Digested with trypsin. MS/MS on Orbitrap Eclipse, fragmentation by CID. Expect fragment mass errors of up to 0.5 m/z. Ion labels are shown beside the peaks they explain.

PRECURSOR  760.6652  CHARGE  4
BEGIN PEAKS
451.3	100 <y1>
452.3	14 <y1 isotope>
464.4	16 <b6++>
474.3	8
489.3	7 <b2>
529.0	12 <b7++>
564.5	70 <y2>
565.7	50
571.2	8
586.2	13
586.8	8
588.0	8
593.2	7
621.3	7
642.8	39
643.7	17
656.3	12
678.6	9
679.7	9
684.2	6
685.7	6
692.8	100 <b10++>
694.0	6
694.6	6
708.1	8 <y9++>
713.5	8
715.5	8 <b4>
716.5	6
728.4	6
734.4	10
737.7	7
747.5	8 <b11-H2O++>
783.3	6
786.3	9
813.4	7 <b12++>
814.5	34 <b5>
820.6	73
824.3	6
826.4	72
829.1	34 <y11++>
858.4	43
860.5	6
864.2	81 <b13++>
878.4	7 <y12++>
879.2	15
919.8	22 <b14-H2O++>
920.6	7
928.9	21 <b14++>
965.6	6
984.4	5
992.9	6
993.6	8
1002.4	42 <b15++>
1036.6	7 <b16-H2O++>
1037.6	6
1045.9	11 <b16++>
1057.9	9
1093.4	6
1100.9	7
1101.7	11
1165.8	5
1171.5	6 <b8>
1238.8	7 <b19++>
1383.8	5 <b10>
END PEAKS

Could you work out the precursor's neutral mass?
Neutral mass = 4 × (m/z − 1.00728) = 3038.632 Da.

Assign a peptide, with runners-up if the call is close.
[TMTpro]-LAPEVLEDLVQNTEFSEQELK[TMTpro]
Confidence: 99%
Could also be: nothing close

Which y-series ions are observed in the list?
y1, y2, y9, y11 and y12.

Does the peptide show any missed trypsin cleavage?
None.